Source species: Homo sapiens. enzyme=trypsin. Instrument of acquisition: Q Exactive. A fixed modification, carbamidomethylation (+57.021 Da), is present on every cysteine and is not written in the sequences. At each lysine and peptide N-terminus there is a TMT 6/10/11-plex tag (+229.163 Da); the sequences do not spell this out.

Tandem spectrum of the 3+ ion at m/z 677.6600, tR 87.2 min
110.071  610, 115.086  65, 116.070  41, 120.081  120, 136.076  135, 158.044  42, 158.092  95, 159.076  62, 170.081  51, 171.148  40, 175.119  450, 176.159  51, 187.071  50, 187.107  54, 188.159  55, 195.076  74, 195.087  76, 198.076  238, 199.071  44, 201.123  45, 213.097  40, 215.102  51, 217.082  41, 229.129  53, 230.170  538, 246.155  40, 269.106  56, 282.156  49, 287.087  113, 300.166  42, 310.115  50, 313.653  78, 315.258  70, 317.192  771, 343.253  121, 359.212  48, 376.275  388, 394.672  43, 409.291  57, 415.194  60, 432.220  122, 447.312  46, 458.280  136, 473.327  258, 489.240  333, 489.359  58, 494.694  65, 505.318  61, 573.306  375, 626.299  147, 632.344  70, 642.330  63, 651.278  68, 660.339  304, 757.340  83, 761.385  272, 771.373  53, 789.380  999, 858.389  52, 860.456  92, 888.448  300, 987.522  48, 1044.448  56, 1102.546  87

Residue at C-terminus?
R = arginine.

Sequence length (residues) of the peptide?
It has 17 residues.

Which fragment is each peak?
imm(H) at 110.071; y1-NH3 at 158.092; int DA-CO at 159.076; y1 at 175.119; int DA at 187.071; int VD-CO at 187.107; int HG at 195.087; int SE-H2O at 199.071; int VD at 215.102; int SE at 217.082; y2-NH3 at 229.129; tag ion at 230.170; y2 at 246.155; int MH at 269.106; y3-NH3 at 300.166; int HGN(deam) at 310.115; y6++ at 313.653; a1 at 315.258; y3 at 317.192; b1 at 343.253; y4-NH3 at 415.194; y4 at 432.220; b2 at 458.280; y5 at 489.240; b3 at 573.306; y6 at 626.299; a4 at 632.344; b4-H2O at 642.330; b4 at 660.339; y7 at 757.340; a5 at 761.385; b5-H2O at 771.373; b5 at 789.380; y8 at 858.389; a6 at 860.456; b6 at 888.448; b7 at 987.522; y10 at 1044.448; b8 at 1102.546

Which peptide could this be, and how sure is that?
IDDSEVVDATMHGN(deam)AAR
Chance of being right: 0.99

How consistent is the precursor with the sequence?
Calculated m/z 677.6599 implies an error of +0.2 ppm.